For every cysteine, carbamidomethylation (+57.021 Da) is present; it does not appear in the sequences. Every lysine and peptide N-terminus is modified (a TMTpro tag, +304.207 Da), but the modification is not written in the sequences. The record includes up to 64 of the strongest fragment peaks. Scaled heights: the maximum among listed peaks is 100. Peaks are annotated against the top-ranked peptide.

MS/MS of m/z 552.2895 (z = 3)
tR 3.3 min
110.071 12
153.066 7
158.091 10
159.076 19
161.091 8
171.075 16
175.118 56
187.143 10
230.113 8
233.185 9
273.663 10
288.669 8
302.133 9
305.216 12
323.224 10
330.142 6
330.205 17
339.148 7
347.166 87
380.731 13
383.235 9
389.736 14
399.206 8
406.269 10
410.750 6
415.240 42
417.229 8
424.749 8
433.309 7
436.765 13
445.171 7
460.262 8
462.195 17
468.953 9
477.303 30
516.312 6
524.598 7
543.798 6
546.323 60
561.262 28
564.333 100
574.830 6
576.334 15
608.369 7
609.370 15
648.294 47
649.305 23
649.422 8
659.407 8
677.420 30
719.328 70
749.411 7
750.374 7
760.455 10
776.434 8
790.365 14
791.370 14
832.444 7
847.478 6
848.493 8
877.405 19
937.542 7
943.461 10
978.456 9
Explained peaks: [(175.12, "y1 +R"), (347.17, "y3 +GN(+0.98)"), (462.20, "y4 +D"), (561.26, "y5 +V"), (648.29, "y6 +S"), (719.33, "y7 +A"), (790.37, "y8 +A"), (877.41, "y9 +S"), (978.46, "y10 +T"), (406.27, "b1 +T"), (477.30, "b2 +A"), (564.33, "b3 +S"), (677.42, "b4 +L"), (158.09, "y1-NH3"), (330.14, "y3-NH3"), (445.17, "y4-NH3"), (546.32, "b3-H2O"), (659.41, "b4-H2O"), (760.46, "b5-H2O"), (847.48, "b6-H2O"), (649.42, "a4"), (159.08, "AS internal"), (230.11, "SAA internal"), (302.13, "SVD internal"), (305.22, "tag ion"), (791.37, "y8 iso1")]
Candidates:
- TASLTSAASVDGN(+0.98)R | 98%
Elemental formula: C61[13C]7H116N18[15N]2O27
Theoretical neutral mass: 1653.8494 Da
Precursor error: -1.7 ppm
Intensity explained: 63%
Bonds covered: 12 of 13
Protein match: Protein NDRG2 (NDRG2, Q9UN36)
Residues whose order the peaks leave open: G12-N13

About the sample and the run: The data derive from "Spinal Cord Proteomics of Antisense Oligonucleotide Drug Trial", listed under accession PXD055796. Species of origin: Homo sapiens. Sample conditions: run type: fraction series; material: spinal cord tissue; extract: high-pH reversed-phase peptide fraction; fraction: 56. The peptides result from digestion with trypsin. Run on Orbitrap Astral, fragmented with HCD.